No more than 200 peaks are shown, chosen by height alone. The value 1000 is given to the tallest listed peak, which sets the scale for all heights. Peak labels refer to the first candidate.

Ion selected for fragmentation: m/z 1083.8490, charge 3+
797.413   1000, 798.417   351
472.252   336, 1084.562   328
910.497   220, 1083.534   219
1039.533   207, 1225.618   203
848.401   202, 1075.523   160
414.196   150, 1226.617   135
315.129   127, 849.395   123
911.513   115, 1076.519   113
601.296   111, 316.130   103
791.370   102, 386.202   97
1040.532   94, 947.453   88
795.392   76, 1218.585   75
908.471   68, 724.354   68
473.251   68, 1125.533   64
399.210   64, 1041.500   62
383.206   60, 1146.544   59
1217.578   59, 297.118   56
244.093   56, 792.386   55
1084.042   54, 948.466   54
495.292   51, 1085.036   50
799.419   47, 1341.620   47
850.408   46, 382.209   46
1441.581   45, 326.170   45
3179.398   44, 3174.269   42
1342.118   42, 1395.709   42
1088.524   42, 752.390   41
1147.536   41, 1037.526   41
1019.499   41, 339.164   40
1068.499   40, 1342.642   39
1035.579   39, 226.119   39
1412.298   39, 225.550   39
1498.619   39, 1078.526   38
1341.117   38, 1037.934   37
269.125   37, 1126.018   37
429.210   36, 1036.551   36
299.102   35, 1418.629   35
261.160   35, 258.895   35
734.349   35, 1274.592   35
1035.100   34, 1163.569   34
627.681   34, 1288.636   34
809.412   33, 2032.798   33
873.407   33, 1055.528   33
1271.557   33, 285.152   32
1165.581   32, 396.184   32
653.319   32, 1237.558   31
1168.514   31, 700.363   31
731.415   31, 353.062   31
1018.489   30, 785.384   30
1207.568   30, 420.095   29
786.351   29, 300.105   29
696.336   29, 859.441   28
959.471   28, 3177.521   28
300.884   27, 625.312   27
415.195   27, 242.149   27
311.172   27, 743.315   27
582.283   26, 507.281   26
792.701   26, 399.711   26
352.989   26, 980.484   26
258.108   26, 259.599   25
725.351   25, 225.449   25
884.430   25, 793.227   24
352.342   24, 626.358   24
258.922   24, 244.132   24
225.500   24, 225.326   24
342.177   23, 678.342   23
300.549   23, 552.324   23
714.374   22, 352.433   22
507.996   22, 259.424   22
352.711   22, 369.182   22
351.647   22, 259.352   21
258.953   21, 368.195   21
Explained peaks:
472.252 y4
601.296 y5
700.363 y6
797.413 y7
399.210 y7++
910.497 y8
1039.533 y9
1225.618 y10
1395.709 y12
244.093 b3
315.129 b4
414.196 b5
582.283 b7
653.319 b8
724.354 b9
795.392 b10
908.471 b11
1036.551 b13
1165.581 b14
342.177 y6-NH3++
297.118 b4-H2O
396.184 b5-H2O
1218.585 b15-H2O
386.202 a5
242.149 internal ALG
258.108 internal GAE
285.152 internal GGAV
311.172 internal PAAA
316.130 internal WE
326.170 internal PVE
382.209 internal PAAAA
429.210 internal LWE
495.292 internal PAAAAL
399.711 y7++ M+1
415.195 b5 M+1
473.251 y4 M+1
725.351 b9 M+1
798.417 y7 M+1
799.419 y7 M+2
1040.532 y9 M+1
1226.617 y10 M+1
Leading candidate: EGGAVPAAAALGAEADDDSADGLWELPVEPAER
Confidence: 0.99
Mods: none
Molecular formula: C139H213N37O53
Monoisotopic mass: 3248.5109 Da
Precursor mass error: +4.4 ppm
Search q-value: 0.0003
Source protein: tRNA-uridine aminocarboxypropyltransferase 2 (DTWD2, Q8NBA8)
Position in protein: 33-65
Taxon: Homo sapiens

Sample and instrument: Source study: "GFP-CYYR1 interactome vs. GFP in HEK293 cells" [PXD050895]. Material from Homo sapiens was analysed. Sample details: strain: HEK293; material: cell lysate; extract: GFP-Trap affinity pull-down. The proteins had been digested by trypsin. Run on Q Exactive HF-X, fragmented with HCD.